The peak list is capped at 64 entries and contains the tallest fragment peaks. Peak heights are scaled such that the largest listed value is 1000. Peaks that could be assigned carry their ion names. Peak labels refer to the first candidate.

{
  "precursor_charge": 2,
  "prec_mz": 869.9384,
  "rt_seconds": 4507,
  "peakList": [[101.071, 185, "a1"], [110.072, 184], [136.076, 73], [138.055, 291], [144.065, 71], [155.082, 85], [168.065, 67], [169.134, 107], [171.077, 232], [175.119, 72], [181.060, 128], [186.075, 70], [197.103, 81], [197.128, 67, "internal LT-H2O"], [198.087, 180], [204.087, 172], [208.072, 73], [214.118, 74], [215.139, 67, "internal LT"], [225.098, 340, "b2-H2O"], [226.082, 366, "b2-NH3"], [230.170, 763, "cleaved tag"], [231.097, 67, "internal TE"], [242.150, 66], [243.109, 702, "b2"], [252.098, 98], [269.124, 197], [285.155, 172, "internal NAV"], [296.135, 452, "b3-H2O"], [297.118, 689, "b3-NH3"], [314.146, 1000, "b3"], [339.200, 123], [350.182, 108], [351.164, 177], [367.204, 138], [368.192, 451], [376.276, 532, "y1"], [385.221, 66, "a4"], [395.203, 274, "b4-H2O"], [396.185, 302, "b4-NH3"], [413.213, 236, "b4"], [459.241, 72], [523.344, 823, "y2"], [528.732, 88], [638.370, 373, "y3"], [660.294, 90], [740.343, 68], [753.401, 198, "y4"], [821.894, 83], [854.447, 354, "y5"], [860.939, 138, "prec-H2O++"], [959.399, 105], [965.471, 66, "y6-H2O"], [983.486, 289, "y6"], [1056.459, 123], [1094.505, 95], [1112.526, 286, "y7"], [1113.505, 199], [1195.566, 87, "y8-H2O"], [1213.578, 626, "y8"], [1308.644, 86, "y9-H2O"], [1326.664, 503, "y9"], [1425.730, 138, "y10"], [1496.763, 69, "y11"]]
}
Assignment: QNAVLTEETDDFK[TMT6plex]
Probability correct: 99%
Mods: a TMT 6/10/11-plex tag on K13
Chemical formula: C72[13C]4H120N17[15N]O28
Mass error: -0.1 ppm

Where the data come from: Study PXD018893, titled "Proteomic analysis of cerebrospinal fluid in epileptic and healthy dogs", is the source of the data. organism=Canis lupus familiaris. Conditions of this sample: material: cerebrospinal fluid. Digest: trypsin. Which instrument? Q Exactive Plus.